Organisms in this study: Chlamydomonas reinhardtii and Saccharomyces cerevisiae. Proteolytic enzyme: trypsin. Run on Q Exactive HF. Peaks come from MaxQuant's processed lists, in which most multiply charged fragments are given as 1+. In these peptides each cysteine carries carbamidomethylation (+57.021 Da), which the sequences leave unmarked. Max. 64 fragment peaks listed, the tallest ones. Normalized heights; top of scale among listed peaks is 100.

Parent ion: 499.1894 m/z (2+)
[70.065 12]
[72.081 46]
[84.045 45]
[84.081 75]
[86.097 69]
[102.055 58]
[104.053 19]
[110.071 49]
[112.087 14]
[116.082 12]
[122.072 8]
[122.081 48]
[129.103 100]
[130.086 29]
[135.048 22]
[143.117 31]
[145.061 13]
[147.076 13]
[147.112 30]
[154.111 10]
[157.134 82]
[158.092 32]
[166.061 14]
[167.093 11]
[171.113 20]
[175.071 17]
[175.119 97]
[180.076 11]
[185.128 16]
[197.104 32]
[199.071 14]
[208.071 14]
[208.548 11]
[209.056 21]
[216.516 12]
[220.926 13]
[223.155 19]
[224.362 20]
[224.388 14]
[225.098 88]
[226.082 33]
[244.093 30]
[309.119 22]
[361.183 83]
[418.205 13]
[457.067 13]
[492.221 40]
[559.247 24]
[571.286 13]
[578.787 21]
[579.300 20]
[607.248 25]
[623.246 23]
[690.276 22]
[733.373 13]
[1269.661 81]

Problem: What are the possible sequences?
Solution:
  ENM[+15.9949]DMGER	almost certain, 98%

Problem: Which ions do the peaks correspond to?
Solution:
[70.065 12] [unknown]
[72.081 46] [unknown]
[84.045 45] [immonium E-H2O]
[84.081 75] [unknown]
[86.097 69] [unknown]
[102.055 58] [a1]
[104.053 19] [immonium M]
[110.071 49] [unknown]
[112.087 14] [immonium R-NH3]
[116.082 12] [unknown]
[122.072 8] [unknown]
[122.081 48] [unknown]
[129.103 100] [unknown]
[130.086 29] [unknown]
[135.048 22] [unknown]
[143.117 31] [unknown]
[145.061 13] [unknown]
[147.076 13] [unknown]
[147.112 30] [unknown]
[154.111 10] [unknown]
[157.134 82] [unknown]
[158.092 32] [y1-NH3]
[166.061 14] [unknown]
[167.093 11] [unknown]
[171.113 20] [unknown]
[175.071 17] [unknown]
[175.119 97] [y1]
[180.076 11] [unknown]
[185.128 16] [unknown]
[197.104 32] [unknown]
[199.071 14] [unknown]
[208.071 14] [unknown]
[208.548 11] [unknown]
[209.056 21] [unknown]
[216.516 12] [unknown]
[220.926 13] [unknown]
[223.155 19] [unknown]
[224.362 20] [unknown]
[224.388 14] [unknown]
[225.098 88] [unknown]
[226.082 33] [b2-H2O]
[244.093 30] [b2]
[309.119 22] [unknown]
[361.183 83] [y3]
[418.205 13] [unknown]
[457.067 13] [unknown]
[492.221 40] [y4]
[559.247 24] [unknown]
[571.286 13] [unknown]
[578.787 21] [unknown]
[579.300 20] [unknown]
[607.248 25] [y5]
[623.246 23] [unknown]
[690.276 22] [unknown]
[733.373 13] [unknown]
[1269.661 81] [unknown]

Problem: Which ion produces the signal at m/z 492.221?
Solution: The identity of the m/z 492.221 peak is y4: the last 4 residues (MGER), charge 1+.

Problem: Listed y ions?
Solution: y1, y3, y4 and y5.

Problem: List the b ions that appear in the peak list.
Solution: b2.